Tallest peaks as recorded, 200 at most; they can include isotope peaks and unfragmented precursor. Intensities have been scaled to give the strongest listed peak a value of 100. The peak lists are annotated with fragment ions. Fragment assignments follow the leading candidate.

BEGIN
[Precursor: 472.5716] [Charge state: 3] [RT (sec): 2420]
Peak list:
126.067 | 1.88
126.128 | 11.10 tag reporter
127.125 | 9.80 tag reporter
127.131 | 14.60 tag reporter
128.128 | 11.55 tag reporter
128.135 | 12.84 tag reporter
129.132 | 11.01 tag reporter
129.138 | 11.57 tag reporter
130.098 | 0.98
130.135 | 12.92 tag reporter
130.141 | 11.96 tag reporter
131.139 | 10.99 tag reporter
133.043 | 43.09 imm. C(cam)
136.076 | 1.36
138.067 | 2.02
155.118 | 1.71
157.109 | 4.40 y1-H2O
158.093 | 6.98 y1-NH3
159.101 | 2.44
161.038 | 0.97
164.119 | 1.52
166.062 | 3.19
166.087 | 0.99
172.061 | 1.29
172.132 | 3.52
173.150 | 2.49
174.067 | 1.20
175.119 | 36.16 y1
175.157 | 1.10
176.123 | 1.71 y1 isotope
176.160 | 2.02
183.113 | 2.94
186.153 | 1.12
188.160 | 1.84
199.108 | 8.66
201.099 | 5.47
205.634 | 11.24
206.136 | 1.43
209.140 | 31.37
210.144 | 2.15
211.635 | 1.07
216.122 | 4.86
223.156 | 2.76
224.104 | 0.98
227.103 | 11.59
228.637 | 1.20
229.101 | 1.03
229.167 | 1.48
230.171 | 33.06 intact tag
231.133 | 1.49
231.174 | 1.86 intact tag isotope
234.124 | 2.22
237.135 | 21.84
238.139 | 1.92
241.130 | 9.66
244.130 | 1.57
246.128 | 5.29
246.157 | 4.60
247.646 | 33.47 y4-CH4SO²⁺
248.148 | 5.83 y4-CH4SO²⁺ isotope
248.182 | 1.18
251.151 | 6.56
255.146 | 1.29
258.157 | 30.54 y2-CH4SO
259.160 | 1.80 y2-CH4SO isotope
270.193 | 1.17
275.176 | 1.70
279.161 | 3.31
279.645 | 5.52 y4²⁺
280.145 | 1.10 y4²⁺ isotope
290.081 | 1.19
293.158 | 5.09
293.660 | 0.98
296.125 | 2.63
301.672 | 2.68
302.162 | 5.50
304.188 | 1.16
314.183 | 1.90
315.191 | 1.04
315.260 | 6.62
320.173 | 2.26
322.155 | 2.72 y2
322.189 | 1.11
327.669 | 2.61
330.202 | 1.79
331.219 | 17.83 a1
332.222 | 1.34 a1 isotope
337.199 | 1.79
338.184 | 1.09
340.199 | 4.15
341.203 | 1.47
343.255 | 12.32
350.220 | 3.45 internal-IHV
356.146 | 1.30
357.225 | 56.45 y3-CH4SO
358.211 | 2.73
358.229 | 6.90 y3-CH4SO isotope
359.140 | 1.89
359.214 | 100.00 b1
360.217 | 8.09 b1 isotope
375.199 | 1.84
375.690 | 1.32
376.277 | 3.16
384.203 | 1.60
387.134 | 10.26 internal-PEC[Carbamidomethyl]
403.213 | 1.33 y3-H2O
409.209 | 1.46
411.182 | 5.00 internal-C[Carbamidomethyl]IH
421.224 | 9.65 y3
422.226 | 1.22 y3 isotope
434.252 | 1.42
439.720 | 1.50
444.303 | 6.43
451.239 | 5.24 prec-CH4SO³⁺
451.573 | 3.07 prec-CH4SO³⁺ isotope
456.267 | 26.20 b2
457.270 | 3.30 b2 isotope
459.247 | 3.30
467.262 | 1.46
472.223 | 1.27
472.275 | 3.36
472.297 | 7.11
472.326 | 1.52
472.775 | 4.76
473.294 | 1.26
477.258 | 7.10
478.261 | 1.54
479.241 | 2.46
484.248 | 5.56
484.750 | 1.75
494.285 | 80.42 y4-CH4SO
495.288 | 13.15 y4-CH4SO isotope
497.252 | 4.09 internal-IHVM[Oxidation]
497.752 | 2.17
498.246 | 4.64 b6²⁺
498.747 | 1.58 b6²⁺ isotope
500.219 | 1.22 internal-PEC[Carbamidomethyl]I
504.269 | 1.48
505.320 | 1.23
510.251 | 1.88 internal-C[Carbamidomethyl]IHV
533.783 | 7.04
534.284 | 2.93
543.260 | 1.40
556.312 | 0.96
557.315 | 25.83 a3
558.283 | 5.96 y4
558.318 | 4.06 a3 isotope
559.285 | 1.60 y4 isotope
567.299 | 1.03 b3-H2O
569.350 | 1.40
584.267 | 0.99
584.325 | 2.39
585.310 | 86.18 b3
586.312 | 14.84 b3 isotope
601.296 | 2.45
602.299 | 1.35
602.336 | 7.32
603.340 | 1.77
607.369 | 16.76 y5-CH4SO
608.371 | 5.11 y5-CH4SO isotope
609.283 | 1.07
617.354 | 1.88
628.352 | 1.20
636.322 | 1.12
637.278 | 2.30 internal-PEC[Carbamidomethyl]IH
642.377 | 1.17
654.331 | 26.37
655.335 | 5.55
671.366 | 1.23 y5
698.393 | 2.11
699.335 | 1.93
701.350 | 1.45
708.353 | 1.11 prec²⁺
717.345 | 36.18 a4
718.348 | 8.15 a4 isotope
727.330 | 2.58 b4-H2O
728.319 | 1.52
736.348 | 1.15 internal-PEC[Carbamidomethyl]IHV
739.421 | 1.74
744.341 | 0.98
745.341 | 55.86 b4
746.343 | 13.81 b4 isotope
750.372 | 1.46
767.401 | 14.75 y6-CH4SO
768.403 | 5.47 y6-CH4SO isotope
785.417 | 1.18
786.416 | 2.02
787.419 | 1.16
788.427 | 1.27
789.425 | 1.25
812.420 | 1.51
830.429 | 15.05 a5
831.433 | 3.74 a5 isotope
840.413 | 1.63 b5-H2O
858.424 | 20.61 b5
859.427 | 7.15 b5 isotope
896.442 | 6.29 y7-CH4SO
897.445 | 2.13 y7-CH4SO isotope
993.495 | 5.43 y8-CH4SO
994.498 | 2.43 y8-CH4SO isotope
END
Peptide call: [TMT6plex]-EPEC[Carbamidomethyl]IHVM[Oxidation]R
Probability correct: 99%
Modified residues: a TMT 6/10/11-plex tag on the N-terminus, carbamidomethylation on C4 and oxidation on M8 | Formula: C56[13C]4H99N16[15N]O18S2 | Calculated mass: 1414.6900 Da | Error: +2.1 ppm | Intensity explained: 73% | Bond coverage: 8 of 8 | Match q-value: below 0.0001 | Taxon: Mus musculus | Observed mass: 1414.693 Da | Stretches of unproven order: none

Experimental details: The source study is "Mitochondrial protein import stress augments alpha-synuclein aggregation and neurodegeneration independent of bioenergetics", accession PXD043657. The sample comes from Mus musculus. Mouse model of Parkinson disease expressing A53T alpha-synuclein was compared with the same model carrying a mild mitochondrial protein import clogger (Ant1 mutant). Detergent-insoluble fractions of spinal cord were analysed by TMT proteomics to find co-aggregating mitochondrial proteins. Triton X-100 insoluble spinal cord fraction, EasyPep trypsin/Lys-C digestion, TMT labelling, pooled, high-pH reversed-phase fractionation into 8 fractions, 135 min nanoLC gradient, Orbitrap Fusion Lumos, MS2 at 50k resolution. Protein digestion was performed with trypsin. Acquisition instrument: Orbitrap Fusion Lumos.